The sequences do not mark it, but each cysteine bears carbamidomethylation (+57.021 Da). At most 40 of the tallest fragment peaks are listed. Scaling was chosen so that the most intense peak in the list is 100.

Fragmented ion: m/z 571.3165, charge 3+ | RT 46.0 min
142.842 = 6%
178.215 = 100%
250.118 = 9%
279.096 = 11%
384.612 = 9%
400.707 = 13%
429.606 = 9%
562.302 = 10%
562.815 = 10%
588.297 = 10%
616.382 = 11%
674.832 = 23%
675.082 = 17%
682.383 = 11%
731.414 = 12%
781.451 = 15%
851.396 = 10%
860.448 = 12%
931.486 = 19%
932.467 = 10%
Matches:
1. KSPGVAAAVAEDGGLK[GG]K, probability 0.90
PTMs: a diglycine remnant of ubiquitin on K16; Theoretical neutral mass: 1710.9264 Da; Share of listed intensity explained: 25%; Bond coverage: 5 of 16; Protein's organism: Homo sapiens; Stretches of unproven order: K1-A8, G13-K17
Assignments:
* 616.38 = y5
* 682.38 = b8
* 731.41 = y6
* 781.45 = b9
* 860.45 = y7
* 931.49 = y8

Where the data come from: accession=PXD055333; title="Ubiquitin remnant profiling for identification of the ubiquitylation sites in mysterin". The sample under study is from Homo sapiens. Proteolysis was carried out with trypsin. Measured on Orbitrap Fusion Lumos (HCD).